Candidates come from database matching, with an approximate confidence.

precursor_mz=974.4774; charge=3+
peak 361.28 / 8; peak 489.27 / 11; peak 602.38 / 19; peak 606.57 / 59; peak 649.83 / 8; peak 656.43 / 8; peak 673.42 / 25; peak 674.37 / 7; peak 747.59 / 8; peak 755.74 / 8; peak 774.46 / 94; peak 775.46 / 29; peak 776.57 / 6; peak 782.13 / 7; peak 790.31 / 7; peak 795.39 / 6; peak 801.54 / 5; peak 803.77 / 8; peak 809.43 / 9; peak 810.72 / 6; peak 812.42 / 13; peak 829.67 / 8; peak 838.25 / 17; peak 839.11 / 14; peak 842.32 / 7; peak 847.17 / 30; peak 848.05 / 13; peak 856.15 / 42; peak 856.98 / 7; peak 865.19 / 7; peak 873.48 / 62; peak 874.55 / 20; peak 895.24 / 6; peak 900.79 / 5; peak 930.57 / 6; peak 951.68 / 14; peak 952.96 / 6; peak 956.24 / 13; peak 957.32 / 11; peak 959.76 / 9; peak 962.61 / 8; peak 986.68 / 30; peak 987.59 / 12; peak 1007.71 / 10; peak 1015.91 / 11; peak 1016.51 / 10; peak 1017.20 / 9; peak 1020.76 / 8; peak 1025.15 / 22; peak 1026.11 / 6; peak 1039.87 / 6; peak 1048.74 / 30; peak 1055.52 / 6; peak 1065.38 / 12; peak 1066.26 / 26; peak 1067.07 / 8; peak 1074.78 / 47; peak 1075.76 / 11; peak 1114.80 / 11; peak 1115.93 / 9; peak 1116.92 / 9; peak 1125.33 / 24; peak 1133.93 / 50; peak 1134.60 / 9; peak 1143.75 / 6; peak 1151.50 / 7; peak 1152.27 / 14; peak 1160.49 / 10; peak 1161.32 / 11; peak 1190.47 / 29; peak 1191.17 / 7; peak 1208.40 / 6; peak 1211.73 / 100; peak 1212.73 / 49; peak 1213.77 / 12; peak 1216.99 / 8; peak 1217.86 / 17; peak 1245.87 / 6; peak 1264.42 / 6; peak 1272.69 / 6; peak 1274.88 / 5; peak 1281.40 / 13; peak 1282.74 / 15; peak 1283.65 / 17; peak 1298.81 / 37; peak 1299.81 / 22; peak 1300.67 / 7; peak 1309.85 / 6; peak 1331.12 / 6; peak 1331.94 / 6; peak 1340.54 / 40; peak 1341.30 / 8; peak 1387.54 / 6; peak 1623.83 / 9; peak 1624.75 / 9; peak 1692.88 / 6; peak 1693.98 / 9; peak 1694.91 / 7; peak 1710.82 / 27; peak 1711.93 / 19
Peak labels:
361.28 y3
489.27 y4
602.38 y5
606.57 y11++
673.42 y6
674.37 y6 13C
755.74 b14++
774.46 y7
775.46 y7 13C
809.43 b8-NH3
812.42 b15++
847.17 b16-H2O++
856.15 b16++
873.48 y8
874.55 y8 13C
951.68 y17++
986.68 y9
987.59 y9 13C
1025.15 b19++
1048.74 y19++
1074.78 b20++
1114.80 y10
1115.93 y10 13C
1125.33 b21++
1133.93 y21++
1160.49 b22++
1190.47 y22++
1211.73 y11
1212.73 y11 13C
1281.40 b24++
1282.74 y24++
1298.81 y12
1299.81 y12 13C
1309.85 b25++
1340.54 y25++
1623.83 b15
1624.75 b15 13C
1692.88 b16-H2O
1710.82 b16
1711.93 b16 13C
Best candidate: NQN(deam)GQLGLGHTNDC(cam)LSPQLVTALQGER (prob. 0.85); else N(deam)QNGQLGLGHTNDC(cam)LSPQLVTALQGER (prob. 0.05)
PTMs: deamidation on N3 and carbamidomethylation on C14
Formula: C120H197N39O44S
Protein: UV-B photoreceptor (CHLRE_05g230600v5, A0A141CN32)
Neutral mass: 2920.410 Da

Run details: Origin (species): Chlamydomonas reinhardtii. Recorded for this sample: strain: DSR1-comp15 (uvr8 complemented with UVR8-Venus-3xFLAG); genotype: uvr8 mutant expressing UVR8-Venus-3xFLAG; material: cells; treatment: UV light; time: 1 h; extract: FLAG co-immunoprecipitate, in-gel tryptic digest. The protein sample was treated with trypsin for digestion. Fragmentation: CID; instrument: LTQ Orbitrap. Low-resolution MS/MS; allow 0.5 m/z on fragment masses.